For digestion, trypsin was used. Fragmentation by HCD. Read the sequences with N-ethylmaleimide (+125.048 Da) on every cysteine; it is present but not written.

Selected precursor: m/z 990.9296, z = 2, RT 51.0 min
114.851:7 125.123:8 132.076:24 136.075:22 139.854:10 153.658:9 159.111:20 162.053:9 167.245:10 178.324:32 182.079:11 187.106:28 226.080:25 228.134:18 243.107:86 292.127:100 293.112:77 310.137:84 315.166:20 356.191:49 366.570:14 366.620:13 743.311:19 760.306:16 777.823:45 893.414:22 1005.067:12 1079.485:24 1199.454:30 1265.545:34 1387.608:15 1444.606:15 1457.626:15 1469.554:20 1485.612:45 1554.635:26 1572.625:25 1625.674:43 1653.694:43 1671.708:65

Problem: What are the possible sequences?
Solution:
  NQLGVDEHGEGEGYSVQY, probability 99%

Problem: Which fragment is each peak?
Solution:
ion	m/z
y1	182.079
y2	310.137
y13	1469.554
y15	1625.674
b2	243.107
b3	356.191
b8	893.414
b10	1079.485
b12	1265.545
b14	1485.612
b14^2+	743.311
b15	1572.625
b16	1671.708
y2-H2O	292.127
y2-NH3	293.112
b2-NH3	226.080
b15-H2O	1554.635
b15-H2O^2+	777.823
b16-H2O	1653.694
a14	1457.626
internal SV-CO	159.111
internal SV	187.106
internal VQ	228.134
internal SVQ	315.166
immonium Y	136.075

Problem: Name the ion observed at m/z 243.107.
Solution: Ion: b2. m/z: 243.107. Corresponds to the first 2 residues (NQ), charge 1+.

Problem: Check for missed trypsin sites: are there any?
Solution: Missed cleavages: none.